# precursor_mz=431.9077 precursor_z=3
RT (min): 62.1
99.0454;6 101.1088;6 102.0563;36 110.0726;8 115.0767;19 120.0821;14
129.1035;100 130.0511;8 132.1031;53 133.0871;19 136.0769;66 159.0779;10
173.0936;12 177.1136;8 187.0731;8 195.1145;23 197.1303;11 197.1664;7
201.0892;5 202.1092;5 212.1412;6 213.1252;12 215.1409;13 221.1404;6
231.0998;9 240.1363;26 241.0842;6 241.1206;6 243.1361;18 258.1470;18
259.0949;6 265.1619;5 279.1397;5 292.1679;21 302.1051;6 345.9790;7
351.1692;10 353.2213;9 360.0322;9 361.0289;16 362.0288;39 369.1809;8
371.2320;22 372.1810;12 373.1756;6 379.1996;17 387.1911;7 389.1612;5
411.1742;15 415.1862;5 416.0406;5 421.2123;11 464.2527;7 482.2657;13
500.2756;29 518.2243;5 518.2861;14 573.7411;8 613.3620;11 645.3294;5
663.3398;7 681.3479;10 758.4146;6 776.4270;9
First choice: KELELYKEEL, confident, 99%
Modified residues: none
Monoisotopic mass: 1292.6864 Da
Precursor error: +11.5 ppm
Matched intensity: 44%
Bonds covered: 6 of 9
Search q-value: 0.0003
Taxon: Homo sapiens
Order not fixed by the main ion series: K1-E2, K7-E9
Fragment ions:
* 132.1031 = y1
* 518.2861 = y4
* 681.3479 = y5
* 258.1470 = b2
* 371.2320 = b3
* 500.2756 = b4
* 613.3620 = b5
* 776.4270 = b6
* 243.1361 = y2-H2O
* 372.1810 = y3-H2O
* 663.3398 = y5-H2O
* 240.1363 = b2-H2O
* 241.1206 = b2-NH3
* 353.2213 = b3-H2O
* 177.1136 = b3-H2O^2
* 482.2657 = b4-H2O
* 758.4146 = b6-H2O
* 101.1088 = a1
* 369.1809 = internal KEE-H2O
* 387.1911 = internal KEE
* 421.2123 = internal YKE
* 102.0563 = imm E
* 136.0769 = imm Y

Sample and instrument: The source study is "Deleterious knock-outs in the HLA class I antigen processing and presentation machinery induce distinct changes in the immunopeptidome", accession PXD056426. The sample originates from Homo sapiens. The sample: strain: HAP1; material: cultured cells; extract: HLA class I immunopeptides (W6/32 immunoprecipitation). No protease was used to prepare these peptides. For these measurements the instrument was Q Exactive HF and fragmentation was done by HCD.